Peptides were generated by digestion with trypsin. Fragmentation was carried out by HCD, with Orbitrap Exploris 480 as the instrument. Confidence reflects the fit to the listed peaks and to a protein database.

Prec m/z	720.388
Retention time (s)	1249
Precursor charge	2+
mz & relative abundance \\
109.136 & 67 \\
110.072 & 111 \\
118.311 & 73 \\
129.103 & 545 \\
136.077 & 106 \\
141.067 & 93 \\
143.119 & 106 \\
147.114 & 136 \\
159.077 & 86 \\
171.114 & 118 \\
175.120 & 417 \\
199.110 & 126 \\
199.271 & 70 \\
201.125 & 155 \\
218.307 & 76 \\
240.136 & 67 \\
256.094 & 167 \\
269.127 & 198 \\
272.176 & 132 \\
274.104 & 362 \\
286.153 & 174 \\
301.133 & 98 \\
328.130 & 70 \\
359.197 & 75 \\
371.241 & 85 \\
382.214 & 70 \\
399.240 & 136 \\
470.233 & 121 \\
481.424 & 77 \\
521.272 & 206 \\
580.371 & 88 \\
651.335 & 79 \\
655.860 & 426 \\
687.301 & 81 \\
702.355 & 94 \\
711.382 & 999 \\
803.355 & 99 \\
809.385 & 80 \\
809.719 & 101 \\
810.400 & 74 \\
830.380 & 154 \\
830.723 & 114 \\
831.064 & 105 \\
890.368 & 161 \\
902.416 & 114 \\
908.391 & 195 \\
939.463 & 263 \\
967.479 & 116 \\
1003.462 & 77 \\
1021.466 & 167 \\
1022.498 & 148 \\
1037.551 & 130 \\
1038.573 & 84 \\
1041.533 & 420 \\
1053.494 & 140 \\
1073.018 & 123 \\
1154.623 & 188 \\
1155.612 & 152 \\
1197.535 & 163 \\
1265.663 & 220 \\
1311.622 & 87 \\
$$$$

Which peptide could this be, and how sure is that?
ERLPGGAENLVER, 99%

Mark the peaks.
711.382 p-H2O^2
655.860 y12^2
1041.533 y10
175.120 y1
1265.663 b12
521.272 y10^2
269.127 b2-NH3
1154.623 y11
286.153 b2
399.240 b3
1037.551 b10
371.241 a3
810.400 b8
382.214 b3-NH3

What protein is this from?
ImmA/IrrE family metallo-endopeptidase (C3Y92_06735, A0A4P6HIQ0, Solidesulfovibrio carbinolicus), residues 73 to 85.

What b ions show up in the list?
b2, b3, b8, b10 and b12.

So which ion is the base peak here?
m/z 711.382 is due to p-H2O^2, that is, the whole peptide after loss of water.